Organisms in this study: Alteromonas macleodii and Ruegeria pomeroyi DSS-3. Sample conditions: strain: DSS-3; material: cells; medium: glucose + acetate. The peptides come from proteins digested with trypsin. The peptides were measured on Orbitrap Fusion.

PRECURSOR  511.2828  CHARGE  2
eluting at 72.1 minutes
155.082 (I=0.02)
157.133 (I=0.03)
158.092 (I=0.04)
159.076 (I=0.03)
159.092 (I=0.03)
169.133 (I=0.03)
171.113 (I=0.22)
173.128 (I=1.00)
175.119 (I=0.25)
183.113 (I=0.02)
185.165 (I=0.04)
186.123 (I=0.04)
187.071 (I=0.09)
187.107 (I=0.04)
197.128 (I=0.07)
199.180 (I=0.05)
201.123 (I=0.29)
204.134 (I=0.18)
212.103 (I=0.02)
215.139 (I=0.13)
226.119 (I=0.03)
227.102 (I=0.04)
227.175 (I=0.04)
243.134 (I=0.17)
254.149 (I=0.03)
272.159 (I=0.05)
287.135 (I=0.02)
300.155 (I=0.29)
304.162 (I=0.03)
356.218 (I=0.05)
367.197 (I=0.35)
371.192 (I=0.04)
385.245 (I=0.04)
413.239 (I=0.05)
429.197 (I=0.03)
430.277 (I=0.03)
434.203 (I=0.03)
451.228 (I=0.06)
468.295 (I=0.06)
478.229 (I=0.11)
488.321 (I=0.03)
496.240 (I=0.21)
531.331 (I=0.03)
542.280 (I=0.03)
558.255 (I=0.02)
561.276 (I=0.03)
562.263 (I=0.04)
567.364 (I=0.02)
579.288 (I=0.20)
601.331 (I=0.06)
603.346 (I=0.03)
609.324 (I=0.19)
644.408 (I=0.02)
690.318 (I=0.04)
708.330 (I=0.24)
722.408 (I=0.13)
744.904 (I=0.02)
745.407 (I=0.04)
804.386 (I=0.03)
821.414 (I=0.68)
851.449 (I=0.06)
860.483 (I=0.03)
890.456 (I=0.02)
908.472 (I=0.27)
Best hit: LGELIEYGK, probability 0.99
Chemical formula: C47H76N10O15
Theoretical neutral mass: 1020.5492 Da
Matched intensity: 35%
Protein: Endonuclease GajA/Old nuclease/RecF-like AAA domain-containing protein (SPO1693, Q5LSS3)
Protein positions: 478-486
Precursor neutral mass: 1020.551 Da
Order not fixed by the main ion series: G8-K9
Assigned peaks: 367.20: y3+; 300.16: b3+; 908.47: y8+; 171.11: b2+; 496.24: y4+; 609.32: y5+; 204.13: y2+; 722.41: y6+; 478.23: y4-H2O+; 851.45: y7+; 413.24: b4+; 272.16: a3+; 356.22: int. ELI; 186.12: y2-H2O+; 187.11: y2-NH3+; 385.25: a4+; 890.46: y8-H2O+
Likely co-fragmented peptide: TVLEQFER/2 at m/z 511.27, with 175.12: y1+; 201.12: b2+; 304.16: y2+; 451.23: y3+; 579.29: y4+; 708.33: y5+; 821.41: y6+